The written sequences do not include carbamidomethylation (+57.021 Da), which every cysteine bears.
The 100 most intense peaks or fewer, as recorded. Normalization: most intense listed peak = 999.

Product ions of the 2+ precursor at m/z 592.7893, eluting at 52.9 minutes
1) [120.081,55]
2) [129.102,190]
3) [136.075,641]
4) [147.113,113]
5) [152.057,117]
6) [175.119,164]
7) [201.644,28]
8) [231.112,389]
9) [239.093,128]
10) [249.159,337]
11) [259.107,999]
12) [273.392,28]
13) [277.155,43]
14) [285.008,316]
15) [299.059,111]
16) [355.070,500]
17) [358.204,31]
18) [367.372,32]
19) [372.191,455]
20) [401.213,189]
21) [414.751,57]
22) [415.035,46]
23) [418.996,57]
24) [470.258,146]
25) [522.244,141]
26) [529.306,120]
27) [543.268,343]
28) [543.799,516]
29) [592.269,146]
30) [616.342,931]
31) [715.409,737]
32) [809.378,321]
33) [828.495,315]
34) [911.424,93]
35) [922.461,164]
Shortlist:
1. [Acetyl]-S[Phospho]FLVSKPER	0.99
Molecular formula: C50H82N13O18P
Theoretical neutral mass: 1183.5638 Da
Precursor error: +0.2 ppm
Share of listed intensity explained: 51%
Bonds covered: 6 of 8
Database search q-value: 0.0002
Organism: Homo sapiens
Observed mass: 1183.564 Da
What each peak is:
| m/z | ion |
|---|---|
| 120.081 | Imm-F |
| 175.119 | y1 |
| 259.107 | b2-H3PO4 |
| 358.204 | y6 2+ |
| 372.191 | b3-H3PO4 |
| 401.213 | y3 |
| 414.751 | y7 2+ |
| 529.306 | y4 |
| 543.799 | p-H3PO4 2+ |
| 616.342 | y5 |
| 715.409 | y6 |
| 828.495 | y7 |

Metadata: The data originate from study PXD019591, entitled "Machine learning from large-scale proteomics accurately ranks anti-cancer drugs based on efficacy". organism=Homo sapiens. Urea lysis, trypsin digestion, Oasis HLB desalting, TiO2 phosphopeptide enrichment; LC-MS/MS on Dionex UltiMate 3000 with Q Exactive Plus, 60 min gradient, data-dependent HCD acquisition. Conditions of this sample: material: cancer cell line. enzyme=trypsin. Measured on Q Exactive Plus.